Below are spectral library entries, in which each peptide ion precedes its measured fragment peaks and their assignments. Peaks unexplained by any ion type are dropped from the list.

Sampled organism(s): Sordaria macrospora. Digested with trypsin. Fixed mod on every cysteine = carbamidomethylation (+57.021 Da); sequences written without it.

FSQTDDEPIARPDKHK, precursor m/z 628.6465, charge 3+
#1 m=130.086;h=18 y(1)-NH3
#2 m=147.113;h=29 y(1)
#3 m=185.092;h=9 internal PD-CO
#4 m=207.113;h=100 a(2)
#5 m=213.086;h=10 internal PD
#6 m=216.098;h=35 internal SQ
#7 m=217.098;h=14 b(2)-H2O
#8 m=235.108;h=49 b(2)
#9 m=266.161;h=49 y(2)-H2O
#10 m=284.172;h=69 y(2)
#11 m=345.152;h=27 b(3)-H2O
#12 m=394.256;h=17 y(3)-H2O
#13 m=412.266;h=43 y(3)
#14 m=522.809;h=8 y(9)-NH3(2+)
#15 m=587.331;h=21 y(10)-NH3(2+)
#16 m=644.844;h=8 y(11)-NH3(2+)
#17 m=653.350;h=8 y(11)(2+)
#18 m=702.356;h=18 y(12)-NH3(2+)
#19 m=710.855;h=22 y(12)(2+)
#20 m=752.381;h=7 y(13)-H2O(2+)
#21 m=752.869;h=29 y(13)-NH3(2+)
#22 m=761.386;h=40 y(13)(2+)
#23 m=816.902;h=29 y(14)-NH3(2+)
#24 m=851.477;h=10 y(7)
#25 m=860.420;h=23 b(15)-H2O(2+)
#26 m=1043.608;h=30 y(9)-H2O
#27 m=1061.627;h=88 y(9)
#28 m=1190.657;h=50 y(10)
Match confidence: near certain

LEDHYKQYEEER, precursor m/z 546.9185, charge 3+
#1 m=136.076;h=25 immonium Y
#2 m=158.092;h=5 y(1)-NH3
#3 m=175.119;h=32 y(1)
#4 m=215.139;h=53 a(2)
#5 m=225.097;h=10 internal DH-CO
#6 m=243.134;h=20 b(2)
#7 m=253.093;h=36 internal DH
#8 m=273.134;h=7 internal HY-CO
#9 m=292.164;h=8 internal YK
#10 m=301.129;h=11 internal HY
#11 m=304.162;h=39 y(2)
#12 m=358.161;h=3 b(3)
#13 m=364.125;h=11 internal EDH-H2O
#14 m=382.136;h=19 internal EDH
#15 m=415.194;h=4 y(3)-H2O
#16 m=416.156;h=15 internal DHY
#17 m=418.181;h=9 y(6)-H2O(2+)
#18 m=420.227;h=3 internal YKQ
#19 m=433.204;h=35 y(3)
#20 m=448.719;h=4 b(7)-H2O(2+)
#21 m=467.225;h=9 a(4)
#22 m=491.237;h=3 y(7)(2+)
#23 m=495.220;h=11 b(4)
#24 m=544.241;h=16 y(4)-H2O
#25 m=545.200;h=7 internal EDHY
#26 m=562.247;h=53 y(4)
#27 m=572.766;h=3 y(8)(2+)
#28 m=630.284;h=9 a(5)
#29 m=658.285;h=17 b(5)
#30 m=689.809;h=3 y(10)-H2O(2+)
#31 m=690.300;h=6 y(10)-NH3(2+)
#32 m=698.810;h=21 y(10)(2+)
#33 m=725.310;h=100 y(5)
#34 m=754.331;h=14 y(11)-H2O(2+)
#35 m=754.816;h=6 y(11)-NH3(2+)
#36 m=786.377;h=8 b(6)
#37 m=835.359;h=14 y(6)-H2O
#38 m=836.343;h=28 y(6)-NH3
#39 m=853.365;h=50 y(6)
#40 m=981.466;h=54 y(7)
#41 m=1144.530;h=40 y(8)
#42 m=1281.578;h=35 y(9)
#43 m=1525.659;h=34 y(11)
Match confidence: near certain